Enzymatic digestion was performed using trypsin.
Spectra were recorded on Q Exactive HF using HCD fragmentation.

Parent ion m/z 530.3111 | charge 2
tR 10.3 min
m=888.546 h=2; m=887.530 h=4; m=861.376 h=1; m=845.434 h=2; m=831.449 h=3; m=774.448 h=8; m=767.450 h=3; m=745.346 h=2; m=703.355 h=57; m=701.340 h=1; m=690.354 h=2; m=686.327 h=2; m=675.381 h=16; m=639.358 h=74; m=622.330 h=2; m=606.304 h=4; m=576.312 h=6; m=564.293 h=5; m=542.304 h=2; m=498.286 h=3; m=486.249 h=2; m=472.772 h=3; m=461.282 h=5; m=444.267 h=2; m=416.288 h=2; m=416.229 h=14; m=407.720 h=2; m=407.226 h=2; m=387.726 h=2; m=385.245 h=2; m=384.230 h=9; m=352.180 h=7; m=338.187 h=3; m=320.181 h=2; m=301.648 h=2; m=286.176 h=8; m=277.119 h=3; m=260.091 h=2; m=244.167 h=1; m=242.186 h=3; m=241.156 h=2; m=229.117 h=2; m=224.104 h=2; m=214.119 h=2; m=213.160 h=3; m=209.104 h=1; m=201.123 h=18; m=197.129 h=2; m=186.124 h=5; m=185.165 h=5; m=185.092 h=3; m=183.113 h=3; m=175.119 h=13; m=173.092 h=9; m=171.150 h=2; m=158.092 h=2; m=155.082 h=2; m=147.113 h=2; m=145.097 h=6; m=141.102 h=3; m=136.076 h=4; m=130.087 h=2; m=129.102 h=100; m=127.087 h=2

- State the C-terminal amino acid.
  Arginine [R].

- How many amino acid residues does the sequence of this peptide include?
  It has 10 residues.

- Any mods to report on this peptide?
  No, none.

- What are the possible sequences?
  TALVVDGTKR (confidence 99%)

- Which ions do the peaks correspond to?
  y6+ 675.381; y1+ 175.119; b2+ 173.092; y7+ 774.448; b3+ 286.176; a2+ 145.097; y5+ 576.312; y4+ 461.282; y8+ 887.530; y6++ 338.187; y1-NH3+ 158.092; b2-H2O+ 155.082; y7++ 387.726; y8++ 444.267; b4+ 385.245

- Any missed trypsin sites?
  Yes, 1: after K9.